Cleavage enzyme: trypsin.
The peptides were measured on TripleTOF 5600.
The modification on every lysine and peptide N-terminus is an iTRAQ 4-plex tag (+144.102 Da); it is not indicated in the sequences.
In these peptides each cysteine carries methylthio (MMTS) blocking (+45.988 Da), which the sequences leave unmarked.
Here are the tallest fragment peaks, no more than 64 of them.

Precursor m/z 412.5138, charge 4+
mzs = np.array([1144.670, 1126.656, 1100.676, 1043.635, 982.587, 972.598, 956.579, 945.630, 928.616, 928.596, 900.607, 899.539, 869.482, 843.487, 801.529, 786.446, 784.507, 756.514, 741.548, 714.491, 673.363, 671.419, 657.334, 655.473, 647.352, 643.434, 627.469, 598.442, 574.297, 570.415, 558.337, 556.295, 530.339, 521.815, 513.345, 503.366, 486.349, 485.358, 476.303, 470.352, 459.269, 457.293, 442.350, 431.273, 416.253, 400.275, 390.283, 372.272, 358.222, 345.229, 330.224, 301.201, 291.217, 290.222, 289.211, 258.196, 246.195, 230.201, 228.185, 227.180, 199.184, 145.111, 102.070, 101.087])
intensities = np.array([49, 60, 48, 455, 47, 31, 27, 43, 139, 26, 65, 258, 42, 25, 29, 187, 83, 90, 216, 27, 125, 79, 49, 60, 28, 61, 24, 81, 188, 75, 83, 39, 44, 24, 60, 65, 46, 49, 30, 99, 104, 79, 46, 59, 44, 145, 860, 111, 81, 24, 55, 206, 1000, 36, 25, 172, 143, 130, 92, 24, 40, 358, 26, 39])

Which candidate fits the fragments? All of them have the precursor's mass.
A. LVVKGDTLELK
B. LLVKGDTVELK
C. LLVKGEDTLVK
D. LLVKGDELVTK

Chosen: C (LLVKGEDTLVK).

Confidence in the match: almost certain, 99%
Fragment annotation: 291.217 = y1, 390.283 = y2, 503.366 = y3, 258.196 = b1, 470.352 = b3, 928.616 = b6, 1043.635 = b7, 1144.670 = b8, 372.272 = y2-H2O, 485.358 = y3-H2O, 486.349 = y3-NH3, 1126.656 = b8-H2O, 230.201 = a1, 442.350 = a3, 330.224 = internal-KG, 459.269 = internal-KGE, 558.337 = internal-VKGE, 574.297 = internal-KGED, 145.111 = tag ion